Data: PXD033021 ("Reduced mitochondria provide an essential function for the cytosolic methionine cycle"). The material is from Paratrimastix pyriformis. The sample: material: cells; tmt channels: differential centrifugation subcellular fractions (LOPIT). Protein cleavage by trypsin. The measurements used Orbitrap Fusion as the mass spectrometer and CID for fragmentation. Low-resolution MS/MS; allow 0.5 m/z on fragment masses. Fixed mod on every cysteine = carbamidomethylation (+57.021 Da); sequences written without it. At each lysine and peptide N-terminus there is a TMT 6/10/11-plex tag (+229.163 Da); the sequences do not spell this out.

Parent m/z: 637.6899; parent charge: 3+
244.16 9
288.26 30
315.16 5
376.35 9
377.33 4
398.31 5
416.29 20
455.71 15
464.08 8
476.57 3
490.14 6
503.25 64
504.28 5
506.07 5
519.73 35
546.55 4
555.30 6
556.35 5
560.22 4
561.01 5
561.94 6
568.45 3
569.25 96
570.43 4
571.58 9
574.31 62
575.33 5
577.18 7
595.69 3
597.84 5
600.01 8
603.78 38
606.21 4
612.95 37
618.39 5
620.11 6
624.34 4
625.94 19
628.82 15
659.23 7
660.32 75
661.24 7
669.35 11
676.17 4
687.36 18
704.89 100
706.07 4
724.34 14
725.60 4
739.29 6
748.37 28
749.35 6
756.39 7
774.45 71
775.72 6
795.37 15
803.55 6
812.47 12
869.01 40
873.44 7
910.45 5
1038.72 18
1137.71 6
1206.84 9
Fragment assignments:
y2+ +LR	288.26
y3+ +Q	416.29
y4+ +S	503.25
y5+ +A	574.31
y6+ +L	687.36
y7+ +S	774.45
y8+ +V	873.44
b4+	724.34
b5+ +A	795.37
b6+ +D	910.45
b6++	455.71
b7+ +Q	1038.72
b7++	519.73
b8+ +V	1137.71
b8++	569.25
b9++ +S	612.95
b11++ +LA	704.89
b12++ +S	748.37
b13++ +Q	812.47
b14++ +L	869.01
y7-H2O+	756.39
b9-H2O++	603.78
b10-H2O++	660.32
b13-H2O++	803.55
a1+	315.16
b10++ or y6-H2O+	669.35
y4+ isotope	504.28
y5+ isotope	575.33
Plausible peptides:
1) LYAFADQVSLASQLR, 99%
Modified residues: only the fixed ones
Calculated mass: 1910.0465 Da
Precursor mass error: +0.7 ppm
Bonds covered: 11 of 14
Protein: DNA double-strand break repair Rad50 ATPase (PAPYR_5885, A0ABQ8UKV2)
Location: 2161-2175
Precursor neutral mass: 1910.048 Da
Order not shown by the fragments: L1-F4